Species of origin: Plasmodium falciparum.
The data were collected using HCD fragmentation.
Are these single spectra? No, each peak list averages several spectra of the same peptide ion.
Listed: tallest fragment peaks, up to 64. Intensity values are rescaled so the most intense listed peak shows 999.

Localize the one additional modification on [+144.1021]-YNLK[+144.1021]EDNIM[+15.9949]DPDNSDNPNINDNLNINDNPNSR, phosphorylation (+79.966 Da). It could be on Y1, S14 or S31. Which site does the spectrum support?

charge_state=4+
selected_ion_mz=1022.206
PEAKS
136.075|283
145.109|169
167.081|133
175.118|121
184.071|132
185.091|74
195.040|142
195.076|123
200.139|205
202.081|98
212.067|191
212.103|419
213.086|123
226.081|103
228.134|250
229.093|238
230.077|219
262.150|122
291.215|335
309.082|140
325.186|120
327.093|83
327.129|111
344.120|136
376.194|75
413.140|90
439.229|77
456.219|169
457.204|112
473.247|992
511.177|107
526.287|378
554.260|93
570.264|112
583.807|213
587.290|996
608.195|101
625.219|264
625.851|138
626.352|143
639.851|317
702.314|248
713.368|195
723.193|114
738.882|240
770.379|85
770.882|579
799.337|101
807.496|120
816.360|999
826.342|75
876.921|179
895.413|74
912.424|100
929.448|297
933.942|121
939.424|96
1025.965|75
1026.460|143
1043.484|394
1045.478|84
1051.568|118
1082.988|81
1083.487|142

For b6 2+ at 526.287, b8 2+ at 639.851 and b10 2+ at 770.882, S14 gives a match and placement on Y1 gives none. Placement on S14 fits y4 at 473.247, y5 at 587.290 and y7 at 816.360; placement on S31 does not. [+144.1021]-YNLK[+144.1021]EDNIM[+15.9949]DPDNS[+79.9663]DNPNINDNLNINDNPNSR, modified at S14.

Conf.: very strong
Peaks accounted for:
imm Y: 136.075
tag ion: 145.109
y1: 175.118
int NS-H2O: 184.071
int DP-CO: 185.091
int NL-CO: 200.139
int NS: 202.081
int NP: 212.103
int DP: 213.086
int NL: 228.134
int DN: 230.077
y2: 262.150
int PNI: 325.186
int PDN: 327.129
int NDN: 344.120
y3: 376.194
int NPNI: 439.229
y4-NH3: 456.219
int NIND: 457.204
y4: 473.247
b6 2+: 526.287
int PNIND: 554.260
y5-NH3: 570.264
y5: 587.290
b8 2+: 639.851
y6: 702.314
b9 2+: 713.368
int PDNS[+79.9663]DN: 723.193
b10 2+: 770.882
y7-NH3: 799.337
b4: 807.496
y7: 816.360
b12 2+: 876.921
y8: 929.448
b13 2+: 933.942
b15-H3PO4 2+: 1025.965
y9-NH3: 1026.460
y9: 1043.484
b6: 1051.568
b16-H3PO4 2+: 1082.988
b16-H3PO4 2+ isotope: 1083.487